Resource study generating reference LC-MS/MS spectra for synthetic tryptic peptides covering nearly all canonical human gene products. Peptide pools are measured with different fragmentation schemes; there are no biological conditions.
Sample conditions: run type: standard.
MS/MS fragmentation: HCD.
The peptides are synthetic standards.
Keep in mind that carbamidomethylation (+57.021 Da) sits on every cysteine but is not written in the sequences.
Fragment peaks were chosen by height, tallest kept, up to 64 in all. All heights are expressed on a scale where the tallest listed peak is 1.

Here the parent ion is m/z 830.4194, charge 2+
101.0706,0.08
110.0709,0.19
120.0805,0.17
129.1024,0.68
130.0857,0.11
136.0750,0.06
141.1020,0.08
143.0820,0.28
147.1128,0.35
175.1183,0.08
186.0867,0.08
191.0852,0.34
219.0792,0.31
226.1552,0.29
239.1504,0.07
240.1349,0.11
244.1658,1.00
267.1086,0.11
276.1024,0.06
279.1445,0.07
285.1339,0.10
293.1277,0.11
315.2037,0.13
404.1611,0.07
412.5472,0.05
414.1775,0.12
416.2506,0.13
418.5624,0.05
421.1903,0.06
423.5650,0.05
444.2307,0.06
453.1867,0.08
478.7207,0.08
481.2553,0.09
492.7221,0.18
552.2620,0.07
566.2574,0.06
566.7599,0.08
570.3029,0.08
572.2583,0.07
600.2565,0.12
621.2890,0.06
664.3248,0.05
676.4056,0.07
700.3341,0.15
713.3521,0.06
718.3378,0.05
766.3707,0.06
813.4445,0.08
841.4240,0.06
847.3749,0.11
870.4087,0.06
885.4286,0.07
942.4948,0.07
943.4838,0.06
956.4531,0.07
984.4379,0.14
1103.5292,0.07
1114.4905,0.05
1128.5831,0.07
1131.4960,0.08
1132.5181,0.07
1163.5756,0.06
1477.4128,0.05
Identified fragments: 244.1658 y2; 129.1024 y1-H2O; 147.1128 y1; 191.0852 a2; 219.0792 b2; 226.1552 y2-H2O; 110.0709 immonium H; 492.7221 b8++; 120.0805 immonium F; 700.3341 b6-H2O; 984.4379 b8; 416.2506 y4; 315.2037 y3; 600.2565 int(WEHF); 414.1775 int(EHF); 847.3749 b7; 130.0857 y1-NH3; 267.1086 int(EH); 285.1339 int(HF); 186.0867 int(GQ); 1131.4960 b9; 453.1867 int(WEH); 566.7599 b9++ M+1; 101.0706 immonium Q; 942.4948 y8; 676.4056 y6; 1128.5831 y9; 404.1611 b4; 566.2574 b9++; 276.1024 b3; 664.3248 b11-H2O++; 718.3378 b6; 1114.4905 b9-NH3
Likeliest peptide: SMGQKWEHFITAPK [firm, 99%]
Modifications: none
Chemical formula: C76H114N20O20S
Calculated mass: 1658.8239 Da
Precursor error: +0.2 ppm
Intensity explained: 71%
Bonds covered: 12 of 13
Residues whose order the peaks leave open: S1-M2